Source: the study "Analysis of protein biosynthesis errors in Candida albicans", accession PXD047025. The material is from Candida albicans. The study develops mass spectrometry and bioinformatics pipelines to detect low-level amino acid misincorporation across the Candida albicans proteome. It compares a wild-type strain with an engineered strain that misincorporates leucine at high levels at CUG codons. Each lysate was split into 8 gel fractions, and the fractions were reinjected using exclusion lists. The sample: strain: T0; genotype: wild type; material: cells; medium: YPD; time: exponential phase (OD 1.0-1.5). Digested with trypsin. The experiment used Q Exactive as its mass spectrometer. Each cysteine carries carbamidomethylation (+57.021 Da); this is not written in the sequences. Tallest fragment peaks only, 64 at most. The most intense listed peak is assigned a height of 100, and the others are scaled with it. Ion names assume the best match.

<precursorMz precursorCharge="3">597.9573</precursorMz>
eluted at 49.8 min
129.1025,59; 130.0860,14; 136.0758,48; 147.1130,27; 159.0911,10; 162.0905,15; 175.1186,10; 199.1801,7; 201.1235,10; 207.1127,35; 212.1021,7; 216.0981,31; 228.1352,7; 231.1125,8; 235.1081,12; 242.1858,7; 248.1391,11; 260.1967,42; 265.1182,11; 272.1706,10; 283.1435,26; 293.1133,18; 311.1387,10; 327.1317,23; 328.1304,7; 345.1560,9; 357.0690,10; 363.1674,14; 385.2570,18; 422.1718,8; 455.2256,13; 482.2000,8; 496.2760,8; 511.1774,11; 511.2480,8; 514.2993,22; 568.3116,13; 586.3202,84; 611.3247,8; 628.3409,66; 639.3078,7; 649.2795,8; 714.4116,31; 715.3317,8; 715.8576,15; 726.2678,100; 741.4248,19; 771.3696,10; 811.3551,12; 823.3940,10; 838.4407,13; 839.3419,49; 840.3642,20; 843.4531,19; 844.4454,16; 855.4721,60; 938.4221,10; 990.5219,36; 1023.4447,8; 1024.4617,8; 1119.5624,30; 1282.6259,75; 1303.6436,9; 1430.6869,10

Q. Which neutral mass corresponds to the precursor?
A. Neutral mass: 1790.850 Da; formula: (m/z − 1.00728) × 3.

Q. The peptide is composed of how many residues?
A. 14 residues.

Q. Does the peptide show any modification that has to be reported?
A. No, nothing to report.

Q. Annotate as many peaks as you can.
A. 147.1130 y1, 260.1967 y2, 586.3202 y5, 714.4116 y6, 843.4531 y7, 990.5219 y8, 1119.5624 y9, 1282.6259 y10, 235.1081 b2, 363.1674 b3, 823.3940 b13++, 129.1025 y1-H2O, 130.0860 y1-NH3, 242.1858 y2-H2O, 568.3116 y5-H2O, 345.1560 b3-H2O, 207.1127 a2, 327.1317 PND internal, 455.2256 KPND internal, 136.0758 Y immonium

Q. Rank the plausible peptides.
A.
1. FSQFYEFEKPNDLK 99%

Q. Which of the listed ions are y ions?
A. y1, y2, y5, y6, y7, y8, y9 and y10.

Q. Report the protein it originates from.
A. tRNA(His) guanylyltransferase (THG1, A0A1D8PQL3), residues 36 to 49.